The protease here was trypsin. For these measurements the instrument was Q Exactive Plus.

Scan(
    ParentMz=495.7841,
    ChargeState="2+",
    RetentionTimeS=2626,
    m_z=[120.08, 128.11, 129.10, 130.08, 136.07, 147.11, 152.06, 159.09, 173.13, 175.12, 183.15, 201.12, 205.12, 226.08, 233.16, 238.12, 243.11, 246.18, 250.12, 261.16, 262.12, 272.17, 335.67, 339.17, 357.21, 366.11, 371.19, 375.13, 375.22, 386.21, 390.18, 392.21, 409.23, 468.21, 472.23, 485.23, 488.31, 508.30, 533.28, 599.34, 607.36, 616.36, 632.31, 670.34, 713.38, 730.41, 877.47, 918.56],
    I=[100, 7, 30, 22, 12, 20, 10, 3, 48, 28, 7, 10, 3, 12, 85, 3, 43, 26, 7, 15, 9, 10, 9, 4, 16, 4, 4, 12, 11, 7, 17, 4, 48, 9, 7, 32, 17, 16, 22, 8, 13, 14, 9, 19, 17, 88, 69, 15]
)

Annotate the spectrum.
Imm-F = 120.08; y1-H2O = 129.10; y1 = 147.11; a2 = 233.16; NQ internal = 243.11; y2 = 246.18; b2 = 261.16; FN internal = 262.12; y3-H2O = 357.21; QLE internal = 371.19; y3 = 375.22; FNQ internal = 390.18; NQLE internal = 485.23; y4 = 488.31; y5-NH3 = 599.34; y5 = 616.36; y6-NH3 = 713.38; y6 = 730.41; y7 = 877.47

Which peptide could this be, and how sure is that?
1. IFNQLEVK: 99%

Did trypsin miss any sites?
The peptide contains none.